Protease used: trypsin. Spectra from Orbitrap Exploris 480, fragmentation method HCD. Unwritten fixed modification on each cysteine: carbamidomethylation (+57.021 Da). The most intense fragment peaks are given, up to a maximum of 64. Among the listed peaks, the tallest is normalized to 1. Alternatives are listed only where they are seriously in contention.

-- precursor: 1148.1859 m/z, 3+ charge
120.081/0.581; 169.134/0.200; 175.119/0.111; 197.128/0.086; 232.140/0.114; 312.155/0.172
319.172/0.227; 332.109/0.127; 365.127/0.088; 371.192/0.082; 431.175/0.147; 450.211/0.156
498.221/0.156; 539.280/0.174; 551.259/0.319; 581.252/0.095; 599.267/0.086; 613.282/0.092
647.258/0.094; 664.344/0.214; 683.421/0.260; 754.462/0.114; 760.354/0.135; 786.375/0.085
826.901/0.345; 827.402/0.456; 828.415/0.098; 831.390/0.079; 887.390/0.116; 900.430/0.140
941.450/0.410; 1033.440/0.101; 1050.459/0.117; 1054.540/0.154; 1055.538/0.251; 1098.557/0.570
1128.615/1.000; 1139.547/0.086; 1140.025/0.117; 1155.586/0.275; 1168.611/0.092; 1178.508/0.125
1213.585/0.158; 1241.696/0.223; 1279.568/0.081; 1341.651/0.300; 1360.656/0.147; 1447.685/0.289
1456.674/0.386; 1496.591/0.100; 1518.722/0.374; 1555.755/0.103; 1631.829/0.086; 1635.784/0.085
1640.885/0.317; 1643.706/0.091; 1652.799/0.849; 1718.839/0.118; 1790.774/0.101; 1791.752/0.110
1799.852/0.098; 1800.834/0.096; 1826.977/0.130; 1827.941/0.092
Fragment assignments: 175.119 [y1], 232.140 [y2], 319.172 [y3], 450.211 [y4], 551.259 [y5], 664.344 [y6], 827.402 [y7], 941.450 [y8], 1054.540 [y9], 1155.586 [y10], 1341.651 [y12], 1456.674 [y13], 1555.755 [y14], 1652.799 [y15], 826.901 [y15++], 1799.852 [y16], 900.430 [y16++], 887.390 [b9], 1050.459 [b10], 1178.508 [b12], 1279.568 [b13], 1496.591 [b15], 1643.706 [b16], 1790.774 [b17], 1635.784 [y15-NH3], 1033.440 [b10-NH3], 169.134 [PV-CO internal], 197.128 [PV internal], 312.155 [PVD internal], 365.127 [CGF internal], 498.221 [PVDGE internal], 599.267 [PVDGET internal], 120.081 [imm F]
Candidates:
  ATIGNM[+15.9949]GPEYGATCGFFPVDGETINYLTMSGR (prob. 99%)
PTMs: oxidation on M6 | Formula: C149H224N38O50S3 | Monoisotopic mass: 3441.5316 Da | Precursor error: +1.3 ppm | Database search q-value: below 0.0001 | Precursor neutral mass: 3441.536 Da | Order not shown by the fragments: A1-E9, G11-A12, C14-G15, G21-E22
Another precursor seems to contribute: ALDAVSVGDNLLPNYAPLNALR, 2+, precursor 1148.62. Ions: 371.192 [b4], 683.421 [y6], 754.462 [y7], 828.415 [b9], 1055.538 [b11], 1128.615 [y10], 1241.696 [y11], 1640.885 [y15], 1826.977 [y17]